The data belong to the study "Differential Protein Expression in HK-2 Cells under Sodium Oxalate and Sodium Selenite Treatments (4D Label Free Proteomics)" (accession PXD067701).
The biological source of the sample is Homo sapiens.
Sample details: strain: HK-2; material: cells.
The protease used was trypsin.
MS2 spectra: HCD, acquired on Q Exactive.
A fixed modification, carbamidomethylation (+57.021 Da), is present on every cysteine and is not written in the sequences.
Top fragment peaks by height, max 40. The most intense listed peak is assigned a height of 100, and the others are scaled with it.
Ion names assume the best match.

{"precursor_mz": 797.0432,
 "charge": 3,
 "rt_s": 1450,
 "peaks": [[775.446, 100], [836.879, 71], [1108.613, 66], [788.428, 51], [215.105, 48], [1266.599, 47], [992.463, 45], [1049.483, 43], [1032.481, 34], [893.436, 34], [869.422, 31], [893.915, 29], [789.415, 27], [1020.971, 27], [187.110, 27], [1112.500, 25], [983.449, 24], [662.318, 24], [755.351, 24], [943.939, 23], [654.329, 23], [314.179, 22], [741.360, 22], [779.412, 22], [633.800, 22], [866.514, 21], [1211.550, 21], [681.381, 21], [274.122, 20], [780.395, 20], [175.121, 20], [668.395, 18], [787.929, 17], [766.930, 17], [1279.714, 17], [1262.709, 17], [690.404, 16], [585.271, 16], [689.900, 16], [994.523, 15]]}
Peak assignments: y13^2 at 836.879, y10 at 1266.599, y16^2 at 992.463, y18^2 at 1049.483, y8 at 1032.481, y14^2 at 893.436, y7 at 869.422, y17^2 at 1020.971, y16-H2O^2 at 983.449, y12^2 at 755.351, y15^2 at 943.939, y5 at 654.329, y6 at 741.360, y10^2 at 633.800, b3-H2O at 274.122, y1 at 175.121, y9^2 at 585.271
Candidate: GSFGGPTLYENPHYQSPNMHR
Reliability: confident
Elemental formula: C105H149N31O32S | Monoisotopic mass: 2388.0706 Da | Precursor mass error: +15.6 ppm | Explained intensity: 44% | Order taken from the database: G1-F3, E10-N11, P17-H20